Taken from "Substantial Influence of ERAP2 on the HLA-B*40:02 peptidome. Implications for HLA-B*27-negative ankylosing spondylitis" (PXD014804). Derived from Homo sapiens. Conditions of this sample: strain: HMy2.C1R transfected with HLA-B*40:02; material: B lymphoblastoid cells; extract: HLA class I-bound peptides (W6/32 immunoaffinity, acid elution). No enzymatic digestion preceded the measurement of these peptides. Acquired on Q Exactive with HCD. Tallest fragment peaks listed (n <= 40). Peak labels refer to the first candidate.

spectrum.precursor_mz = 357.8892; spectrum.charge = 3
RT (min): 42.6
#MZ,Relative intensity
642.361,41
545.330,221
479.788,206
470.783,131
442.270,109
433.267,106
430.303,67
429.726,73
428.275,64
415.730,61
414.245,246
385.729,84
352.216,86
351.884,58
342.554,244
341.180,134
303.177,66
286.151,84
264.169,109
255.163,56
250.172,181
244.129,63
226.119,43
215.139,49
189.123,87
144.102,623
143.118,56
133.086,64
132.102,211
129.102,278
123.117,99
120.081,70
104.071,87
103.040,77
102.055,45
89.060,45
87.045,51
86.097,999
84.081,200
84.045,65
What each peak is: 132.102 is y1, 189.123 is y2, 430.303 is y4, 545.330 is y5, 286.151 is b2, 414.245 is b3, 264.169 is b4^2+, 642.361 is b5, 385.729 is b6^2+, 442.270 is b7^2+, 470.783 is b8^2+, 255.163 is b4-H2O^2+, 433.267 is b7-H2O^2+, 351.884 is precursor-H2O^3+, 352.216 is precursor-NH3^3+, 244.129 is DK internal, 84.045 is imm(E-H2O), 84.081 is imm(K-NH3), 86.097 is imm(L/I), 102.055 is imm(E)
Best hit: REKLDKIGL [very likely, 95%]
Elemental formula: C47H86N14O14; Error: +0.9 ppm; Intensity explained: 54%; Observed mass: 1070.646 Da